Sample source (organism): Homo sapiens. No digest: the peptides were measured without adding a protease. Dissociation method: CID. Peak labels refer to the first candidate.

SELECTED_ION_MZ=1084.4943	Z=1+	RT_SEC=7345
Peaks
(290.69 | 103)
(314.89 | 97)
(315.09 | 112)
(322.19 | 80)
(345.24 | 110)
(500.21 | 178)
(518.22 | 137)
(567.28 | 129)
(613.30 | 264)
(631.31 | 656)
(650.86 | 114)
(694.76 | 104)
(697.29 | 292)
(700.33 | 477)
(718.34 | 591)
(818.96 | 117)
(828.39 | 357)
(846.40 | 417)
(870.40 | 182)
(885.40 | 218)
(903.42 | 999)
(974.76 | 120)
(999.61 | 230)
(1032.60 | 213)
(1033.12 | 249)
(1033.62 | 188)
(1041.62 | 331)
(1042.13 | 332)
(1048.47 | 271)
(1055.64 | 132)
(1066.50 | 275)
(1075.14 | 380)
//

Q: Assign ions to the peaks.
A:
567.28 → y5+
870.40 → y8+ +MTA
518.22 → b5+
631.31 → b6+ +L
718.34 → b7+ +S
846.40 → b8+ +Q
903.42 → b9+ +G
500.21 → b5-H2O+
613.30 → b6-H2O+
700.33 → b7-H2O+
828.39 → b8-H2O+
885.40 → b9-H2O+
1066.50 → p-H2O+

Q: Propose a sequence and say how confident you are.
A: DVMTALSQGY (confidence 99%)

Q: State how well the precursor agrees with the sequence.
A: Compared with the calculated m/z (1084.4979), the error amounts to -3.4 ppm.

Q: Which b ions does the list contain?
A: b5, b6, b7, b8 and b9.